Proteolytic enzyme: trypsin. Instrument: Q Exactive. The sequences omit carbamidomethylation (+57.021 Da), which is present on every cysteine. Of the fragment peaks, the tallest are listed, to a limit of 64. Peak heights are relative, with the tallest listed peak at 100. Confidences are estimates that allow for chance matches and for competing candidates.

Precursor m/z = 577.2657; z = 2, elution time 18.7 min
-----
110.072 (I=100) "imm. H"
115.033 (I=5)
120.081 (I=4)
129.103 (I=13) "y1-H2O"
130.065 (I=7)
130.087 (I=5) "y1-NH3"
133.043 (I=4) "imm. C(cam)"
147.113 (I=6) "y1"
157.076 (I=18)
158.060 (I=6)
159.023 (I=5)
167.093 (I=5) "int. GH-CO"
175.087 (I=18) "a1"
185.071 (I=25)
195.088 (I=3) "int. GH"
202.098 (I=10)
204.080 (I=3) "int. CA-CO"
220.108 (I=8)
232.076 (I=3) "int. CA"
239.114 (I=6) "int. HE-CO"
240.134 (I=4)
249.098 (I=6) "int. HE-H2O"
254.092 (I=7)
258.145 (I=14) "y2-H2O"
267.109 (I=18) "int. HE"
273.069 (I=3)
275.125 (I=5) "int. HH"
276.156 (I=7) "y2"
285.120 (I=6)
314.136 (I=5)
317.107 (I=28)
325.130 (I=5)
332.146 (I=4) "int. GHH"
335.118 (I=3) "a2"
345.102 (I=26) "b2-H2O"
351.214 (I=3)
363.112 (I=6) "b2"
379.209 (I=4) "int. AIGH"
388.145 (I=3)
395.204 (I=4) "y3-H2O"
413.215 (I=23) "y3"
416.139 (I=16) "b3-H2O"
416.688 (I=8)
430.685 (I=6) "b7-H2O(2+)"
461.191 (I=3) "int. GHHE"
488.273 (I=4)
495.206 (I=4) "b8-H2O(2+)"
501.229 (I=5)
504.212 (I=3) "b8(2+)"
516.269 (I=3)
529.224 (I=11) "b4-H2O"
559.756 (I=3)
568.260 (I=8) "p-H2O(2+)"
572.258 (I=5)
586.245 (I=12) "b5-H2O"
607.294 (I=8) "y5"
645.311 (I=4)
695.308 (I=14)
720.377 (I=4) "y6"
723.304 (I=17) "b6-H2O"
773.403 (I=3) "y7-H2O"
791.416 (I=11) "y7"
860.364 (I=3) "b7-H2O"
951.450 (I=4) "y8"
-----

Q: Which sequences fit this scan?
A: W[Oxidation]CAIGHHEK
Probability: 90%

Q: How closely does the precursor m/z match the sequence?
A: Taking 577.2640 as the calculated m/z, the error equals +2.9 ppm.

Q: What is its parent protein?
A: Serotransferrin (TF, P27425), residues 365 to 373; it is shared, with other genes numbering 1.

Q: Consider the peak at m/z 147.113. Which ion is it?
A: The ion y1 gives the peak at m/z 147.113; it corresponds to the last residue (K), charge 1+.